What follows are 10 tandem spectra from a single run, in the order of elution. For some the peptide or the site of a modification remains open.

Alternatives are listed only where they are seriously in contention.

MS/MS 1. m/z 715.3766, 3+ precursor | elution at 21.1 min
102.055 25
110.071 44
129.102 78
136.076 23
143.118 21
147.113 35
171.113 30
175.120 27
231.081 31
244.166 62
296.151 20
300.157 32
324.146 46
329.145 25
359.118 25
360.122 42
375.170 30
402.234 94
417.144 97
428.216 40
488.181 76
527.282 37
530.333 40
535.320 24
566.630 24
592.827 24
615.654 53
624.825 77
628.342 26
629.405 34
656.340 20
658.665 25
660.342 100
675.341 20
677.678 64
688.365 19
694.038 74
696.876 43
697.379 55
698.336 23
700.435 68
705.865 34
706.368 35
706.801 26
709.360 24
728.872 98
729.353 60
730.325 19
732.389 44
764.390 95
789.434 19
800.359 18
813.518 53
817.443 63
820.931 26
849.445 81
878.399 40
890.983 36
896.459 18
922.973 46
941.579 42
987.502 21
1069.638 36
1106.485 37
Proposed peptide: LGEFGLAHAPERTM(ox)TGTALR
Reliability: 0.90
Neutral mass: 2143.108 Da | Residues the ladder does not order: P10-L19
Marked peaks: {"102.055": "imm. E", "110.071": "imm. H", "143.118": "a2", "171.113": "b2", "175.120": "y1", "300.157": "b3", "592.827": "y11-CH4SO++", "615.654": "y17+++", "624.825": "y11++", "628.342": "y12-CH4SO++", "658.665": "y18+++", "660.342": "y12++", "677.678": "y19+++", "688.365": "b7", "694.038": "p-CH4SO+++", "696.876": "y13-CH4SO++", "697.379": "y13-CH4SO++ isotope", "709.360": "p-H2O+++", "728.872": "y13++", "732.389": "y14-CH4SO++", "764.390": "y14++", "817.443": "y16-CH4SO++", "820.931": "y15++", "849.445": "y16++", "890.983": "y17-CH4SO++", "896.459": "b9", "922.973": "y17++", "987.502": "y18++"}

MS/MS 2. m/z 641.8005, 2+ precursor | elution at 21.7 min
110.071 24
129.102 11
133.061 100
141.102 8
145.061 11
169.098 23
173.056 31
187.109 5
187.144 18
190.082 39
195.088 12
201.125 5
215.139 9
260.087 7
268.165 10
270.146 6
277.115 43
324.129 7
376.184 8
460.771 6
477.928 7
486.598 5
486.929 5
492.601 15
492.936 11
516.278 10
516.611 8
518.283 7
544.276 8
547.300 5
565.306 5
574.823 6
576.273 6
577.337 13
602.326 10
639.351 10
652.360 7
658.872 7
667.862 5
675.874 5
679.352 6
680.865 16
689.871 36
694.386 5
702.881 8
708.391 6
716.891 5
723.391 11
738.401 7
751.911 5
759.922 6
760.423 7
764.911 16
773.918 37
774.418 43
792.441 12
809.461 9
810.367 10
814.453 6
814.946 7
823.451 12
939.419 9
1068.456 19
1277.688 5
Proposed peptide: TLEESFENSAR
Reliability: 0.45
Could also be: TIEESFENSAR (prob. 0.45)
Neutral mass: 1281.586 Da
Marked peaks for the first candidate: {"187.144": "a2", "215.139": "b2", "576.273": "y5", "810.367": "y7", "939.419": "y8", "1068.456": "y9"}
Likely co-fragmented peptide: HGEKLNLKDIETPAVSGN [z=3] - y1 133.061, y2 190.082, b2 195.088, y3 277.115, b3 324.129, y4 376.184, y6 544.276, b5 565.306, b6 679.352, b11 1277.688

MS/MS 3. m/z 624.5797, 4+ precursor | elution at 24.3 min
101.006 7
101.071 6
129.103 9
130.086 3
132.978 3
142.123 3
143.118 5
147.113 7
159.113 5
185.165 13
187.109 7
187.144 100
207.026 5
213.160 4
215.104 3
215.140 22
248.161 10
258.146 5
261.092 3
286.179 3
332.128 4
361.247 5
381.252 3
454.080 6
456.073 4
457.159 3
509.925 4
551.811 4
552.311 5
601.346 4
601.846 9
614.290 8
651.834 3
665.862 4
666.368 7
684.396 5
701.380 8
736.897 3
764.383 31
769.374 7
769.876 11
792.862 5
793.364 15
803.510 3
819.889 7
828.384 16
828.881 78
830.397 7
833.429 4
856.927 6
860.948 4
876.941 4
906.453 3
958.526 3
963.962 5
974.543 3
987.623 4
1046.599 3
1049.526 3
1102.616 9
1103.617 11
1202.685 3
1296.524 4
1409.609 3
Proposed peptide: VISVAVDVGQPEDDLKEPEEKAK
Reliability: 0.90
Neutral mass: 2494.290 Da | Residues the ladder does not order: V1-I2, S3-V6, G9-Q10, P11-L15, P18-A22
Marked peaks: {"101.071": "imm. Q", "129.103": "y1-H2O", "130.086": "y1-NH3", "147.113": "y1", "185.165": "a2", "213.160": "b2", "381.252": "b4-H2O", "509.925": "y13+++", "684.396": "b7", "701.380": "y6", "764.383": "y13++", "819.889": "y14-NH3++", "833.429": "b16++", "856.927": "y15++", "906.453": "y16++", "958.526": "y8", "963.962": "y17++"}

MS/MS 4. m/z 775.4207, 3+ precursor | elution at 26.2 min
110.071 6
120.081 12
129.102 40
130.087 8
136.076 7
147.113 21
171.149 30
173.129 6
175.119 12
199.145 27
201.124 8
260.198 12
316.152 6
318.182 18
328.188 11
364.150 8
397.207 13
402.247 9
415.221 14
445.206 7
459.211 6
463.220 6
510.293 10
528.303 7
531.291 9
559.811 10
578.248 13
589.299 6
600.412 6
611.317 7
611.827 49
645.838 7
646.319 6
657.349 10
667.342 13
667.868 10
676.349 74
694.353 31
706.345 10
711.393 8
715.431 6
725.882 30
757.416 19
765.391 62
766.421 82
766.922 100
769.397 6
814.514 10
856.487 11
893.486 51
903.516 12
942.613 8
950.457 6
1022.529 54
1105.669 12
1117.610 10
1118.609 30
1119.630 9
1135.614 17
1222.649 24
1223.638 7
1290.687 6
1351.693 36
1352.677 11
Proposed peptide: LSDGKQHILNDSLNEVVITTK
Reliability: 0.90
Neutral mass: 2323.240 Da | Residues the ladder does not order: L1-S2, G4-D11, S12-L13, N14-T20
Marked peaks: {"110.071": "imm. H", "129.102": "y1-H2O", "130.087": "y1-NH3", "147.113": "y1", "173.129": "a2", "201.124": "b2", "316.152": "b3", "611.317": "b11++", "646.319": "b12-NH3++", "903.516": "y8"}
Likely co-fragmented peptide: QSGTAYKVDVQLLK [z=2] - y2 260.198, b5 445.206, y5 600.412, y6 715.431, b9 950.457, y9 1105.669

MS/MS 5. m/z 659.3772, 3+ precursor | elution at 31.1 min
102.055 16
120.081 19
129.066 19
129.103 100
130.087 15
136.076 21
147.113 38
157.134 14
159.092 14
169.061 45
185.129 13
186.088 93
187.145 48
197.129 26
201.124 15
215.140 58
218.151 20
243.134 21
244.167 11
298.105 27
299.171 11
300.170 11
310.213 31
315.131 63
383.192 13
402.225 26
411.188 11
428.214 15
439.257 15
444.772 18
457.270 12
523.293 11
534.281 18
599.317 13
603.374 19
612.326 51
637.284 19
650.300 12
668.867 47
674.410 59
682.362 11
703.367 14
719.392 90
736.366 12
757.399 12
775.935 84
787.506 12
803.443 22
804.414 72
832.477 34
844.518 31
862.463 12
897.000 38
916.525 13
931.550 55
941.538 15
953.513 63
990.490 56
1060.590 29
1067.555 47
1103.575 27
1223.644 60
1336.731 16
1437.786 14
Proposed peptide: KNKFGLDIESGIALETIK
Reliability: 0.90
Neutral mass: 1975.110 Da | Residues the ladder does not order: K1-D7, G11-I12, L14-I17
Marked peaks: {"102.055": "imm. E", "120.081": "imm. F", "129.103": "y1-H2O", "130.087": "y1-NH3", "147.113": "y1", "402.225": "b7++", "457.270": "y9-H2O++", "523.293": "b9++", "603.374": "y5", "674.410": "y6", "803.443": "b7", "844.518": "y8", "916.525": "b8", "931.550": "y9", "1060.590": "y10"}
Likely co-fragmented peptide: GQEIITIGVNPEKFYAAK [z=3] - b2 186.088, y2 218.151, b3 315.131, b4 428.214, y5 599.317, y8 953.513, y9 1067.555, y11 1223.644, y12 1336.731, y13 1437.786

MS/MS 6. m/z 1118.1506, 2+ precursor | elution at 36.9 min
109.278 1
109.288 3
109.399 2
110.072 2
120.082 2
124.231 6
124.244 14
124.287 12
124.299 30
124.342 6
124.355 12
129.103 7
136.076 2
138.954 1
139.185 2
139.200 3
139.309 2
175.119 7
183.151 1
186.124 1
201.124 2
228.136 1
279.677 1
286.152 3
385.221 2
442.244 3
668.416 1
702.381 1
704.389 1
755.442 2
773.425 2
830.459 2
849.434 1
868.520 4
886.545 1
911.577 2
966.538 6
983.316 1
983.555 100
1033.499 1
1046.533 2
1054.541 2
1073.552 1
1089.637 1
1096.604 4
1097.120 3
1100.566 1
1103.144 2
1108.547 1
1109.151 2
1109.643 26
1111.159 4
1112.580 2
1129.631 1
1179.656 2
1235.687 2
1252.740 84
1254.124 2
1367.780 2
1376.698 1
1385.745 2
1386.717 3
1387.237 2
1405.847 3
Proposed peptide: RVGEILSLDPVLISNQVVQR
Reliability: 0.90
Neutral mass: 2234.287 Da | Residues the ladder does not order: R1-E4, P10-V11, S14-Q19
Marked peaks: {"175.119": "y1", "201.124": "LS internal", "228.136": "QV internal", "286.152": "y2-NH3", "385.221": "y3-NH3", "442.244": "b4", "668.416": "b6", "755.442": "b7", "830.459": "y7", "868.520": "b8", "966.538": "b9-NH3", "983.555": "b9", "1109.151": "p-H2O++", "1109.643": "p-NH3++", "1179.656": "b11", "1235.687": "y11-NH3", "1252.740": "y11", "1367.780": "y12", "1405.847": "b13"}

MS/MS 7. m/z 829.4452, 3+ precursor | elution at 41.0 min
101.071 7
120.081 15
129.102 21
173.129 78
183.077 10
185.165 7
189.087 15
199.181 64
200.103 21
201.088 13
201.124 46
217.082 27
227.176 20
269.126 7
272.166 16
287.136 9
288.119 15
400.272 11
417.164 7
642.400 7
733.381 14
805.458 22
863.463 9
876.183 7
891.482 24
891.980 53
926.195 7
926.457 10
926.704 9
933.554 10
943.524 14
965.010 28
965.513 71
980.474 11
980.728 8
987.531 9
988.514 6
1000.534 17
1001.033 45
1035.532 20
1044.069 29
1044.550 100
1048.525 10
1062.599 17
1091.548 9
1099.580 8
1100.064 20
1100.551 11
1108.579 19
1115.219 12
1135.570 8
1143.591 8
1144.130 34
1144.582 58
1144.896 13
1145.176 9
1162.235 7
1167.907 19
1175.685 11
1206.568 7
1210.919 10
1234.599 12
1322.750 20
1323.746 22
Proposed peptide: SIAQSAFGDSTVFIEKYLEKPR
Reliability: 0.90
Neutral mass: 2485.314 Da | Residues the ladder does not order: S1-I2, Q4-S5, G8-V12, L18-E19, K20-R22
Marked peaks: {"101.071": "imm. Q", "120.081": "imm. F", "173.129": "a2", "201.124": "b2", "269.126": "AQS-H2O internal", "272.166": "b3", "287.136": "AQS internal", "400.272": "y3", "642.400": "y5", "805.458": "y6", "891.482": "y15++", "933.554": "y7", "965.010": "y16++", "1000.534": "y17++", "1035.532": "y18-NH3++", "1062.599": "y8", "1099.580": "y19-NH3++", "1143.591": "y20++", "1175.685": "y9", "1322.750": "y10", "1323.746": "y10 isotope"}

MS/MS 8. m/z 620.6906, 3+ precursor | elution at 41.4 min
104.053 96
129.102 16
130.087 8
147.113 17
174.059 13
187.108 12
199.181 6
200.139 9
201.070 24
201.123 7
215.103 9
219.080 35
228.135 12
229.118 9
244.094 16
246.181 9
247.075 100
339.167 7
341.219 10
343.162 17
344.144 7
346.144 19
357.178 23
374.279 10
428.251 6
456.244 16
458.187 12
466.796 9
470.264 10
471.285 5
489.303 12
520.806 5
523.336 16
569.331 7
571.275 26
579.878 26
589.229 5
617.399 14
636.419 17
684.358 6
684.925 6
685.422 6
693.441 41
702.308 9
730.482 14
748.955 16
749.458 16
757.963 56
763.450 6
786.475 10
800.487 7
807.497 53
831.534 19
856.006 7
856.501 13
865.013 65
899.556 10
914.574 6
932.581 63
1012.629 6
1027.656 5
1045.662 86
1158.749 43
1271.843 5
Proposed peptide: MDVENLIITTLKDKVK
Reliability: 0.99
Neutral mass: 1859.050 Da | Residues the ladder does not order: none
Marked peaks: {"104.053": "imm. M", "129.102": "y1-H2O", "130.087": "y1-NH3", "147.113": "y1", "187.108": "DV-CO internal", "200.139": "NL-CO internal", "201.123": "VE-CO internal", "215.103": "DV internal", "219.080": "a2", "228.135": "NL internal", "229.118": "VE internal", "244.094": "EN internal", "246.181": "y2", "247.075": "b2", "339.167": "ENL-H2O internal", "341.219": "NLI internal", "343.162": "VEN internal", "344.144": "DVE internal", "346.144": "b3", "357.178": "ENL internal", "374.279": "y3", "456.244": "VENL internal", "458.187": "DVEN internal", "466.796": "y8++", "470.264": "ENLI internal", "489.303": "y4", "523.336": "y9++", "579.878": "y10++", "589.229": "b5", "617.399": "y5", "636.419": "y11++", "684.925": "y12-NH3++", "685.422": "y12-NH3++ isotope", "693.441": "y12++", "702.308": "b6", "730.482": "y6", "748.955": "y13-H2O++", "749.458": "y13-H2O++ isotope", "757.963": "y13++", "807.497": "y14++", "831.534": "y7", "856.006": "y15-H2O++", "856.501": "y15-NH3++", "865.013": "y15++", "914.574": "y8-H2O", "932.581": "y8", "1027.656": "y9-H2O", "1045.662": "y9", "1158.749": "y10", "1271.843": "y11"}

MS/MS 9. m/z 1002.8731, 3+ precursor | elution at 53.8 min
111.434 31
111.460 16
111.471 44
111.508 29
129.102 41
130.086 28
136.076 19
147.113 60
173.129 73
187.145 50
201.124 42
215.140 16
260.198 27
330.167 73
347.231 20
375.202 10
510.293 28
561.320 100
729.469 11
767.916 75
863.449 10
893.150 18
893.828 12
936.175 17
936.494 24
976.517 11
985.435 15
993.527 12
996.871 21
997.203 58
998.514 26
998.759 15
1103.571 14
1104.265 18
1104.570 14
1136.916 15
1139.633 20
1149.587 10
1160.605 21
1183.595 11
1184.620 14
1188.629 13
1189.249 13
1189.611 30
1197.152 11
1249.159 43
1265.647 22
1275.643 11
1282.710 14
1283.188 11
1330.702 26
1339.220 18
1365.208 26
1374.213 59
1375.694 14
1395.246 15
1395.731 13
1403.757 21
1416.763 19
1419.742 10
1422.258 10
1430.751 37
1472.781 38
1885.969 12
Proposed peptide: SIENGIDIVRIFDALNDIRNVEYSIK
Reliability: 0.90
Neutral mass: 3005.597 Da | Residues the ladder does not order: S1-I2, N4-I6, I8-D13, A14-D17, I18-E22
Marked peaks: {"129.102": "y1-H2O", "130.086": "y1-NH3", "136.076": "imm. Y", "147.113": "y1", "173.129": "a2", "201.124": "b2", "260.198": "y2", "330.167": "b3", "347.231": "y3", "510.293": "y4", "561.320": "y9++", "767.916": "y13++", "893.150": "y23+++", "996.871": "p-H2O+++", "997.203": "p-NH3+++", "1139.633": "y19++", "1188.629": "y20-NH3++", "1197.152": "y20++", "1249.159": "b22++", "1330.702": "b23++", "1339.220": "y23++", "1365.208": "b24-H2O++", "1374.213": "b24++", "1403.757": "y24++", "1430.751": "b25++", "1472.781": "b13", "1885.969": "b17"}

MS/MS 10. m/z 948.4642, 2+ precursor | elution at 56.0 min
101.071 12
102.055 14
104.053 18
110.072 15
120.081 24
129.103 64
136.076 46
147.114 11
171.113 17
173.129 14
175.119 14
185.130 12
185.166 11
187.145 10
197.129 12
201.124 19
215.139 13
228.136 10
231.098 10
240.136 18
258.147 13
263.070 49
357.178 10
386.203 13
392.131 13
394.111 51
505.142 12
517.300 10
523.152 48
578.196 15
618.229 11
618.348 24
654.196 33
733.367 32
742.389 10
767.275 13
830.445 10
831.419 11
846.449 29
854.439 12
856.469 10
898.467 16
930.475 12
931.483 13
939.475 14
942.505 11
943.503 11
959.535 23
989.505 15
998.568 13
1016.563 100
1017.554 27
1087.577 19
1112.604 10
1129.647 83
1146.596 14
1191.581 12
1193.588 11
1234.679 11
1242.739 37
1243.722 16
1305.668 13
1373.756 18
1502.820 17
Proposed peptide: M(ox)DMEMILGLIDTLEQK
Reliability: 0.98
Neutral mass: 1894.914 Da | Residues the ladder does not order: M1-D2, L13-Q15
Marked peaks: {"101.071": "imm. Q", "102.055": "imm. E", "104.053": "imm. M", "129.103": "y1-H2O", "147.114": "y1", "171.113": "LG internal", "187.145": "TL-CO internal", "197.129": "TL-H2O internal", "215.139": "TL internal", "258.147": "y2-NH3", "263.070": "b2", "386.203": "y3-H2O", "392.131": "MEM internal", "394.111": "b3", "505.142": "b4-H2O", "517.300": "y4", "523.152": "b4", "618.348": "y5", "654.196": "b5", "733.367": "y6", "767.275": "b6", "846.449": "y7", "939.475": "p-H2O++", "942.505": "y8-NH3", "943.503": "y8-NH3 isotope", "959.535": "y8", "998.568": "y9-H2O", "1016.563": "y9", "1112.604": "y10-NH3", "1129.647": "y10", "1242.739": "y11", "1373.756": "y12", "1502.820": "y13"}

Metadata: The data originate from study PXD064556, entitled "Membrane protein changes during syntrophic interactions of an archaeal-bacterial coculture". Organisms in this study: Nitratidesulfovibrio vulgaris str. Hildenborough and Methanococcus maripaludis S2. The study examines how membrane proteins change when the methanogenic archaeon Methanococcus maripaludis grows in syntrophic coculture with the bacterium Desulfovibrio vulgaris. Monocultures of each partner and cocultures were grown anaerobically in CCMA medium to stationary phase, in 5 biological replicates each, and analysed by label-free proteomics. Conditions of this sample: treatment: monoculture; material: whole cells; medium: CCMA medium, anaerobic, 37 °C; time: stationary phase. The sample was digested using trypsin. MS/MS on Orbitrap Exploris 480, fragmentation by HCD.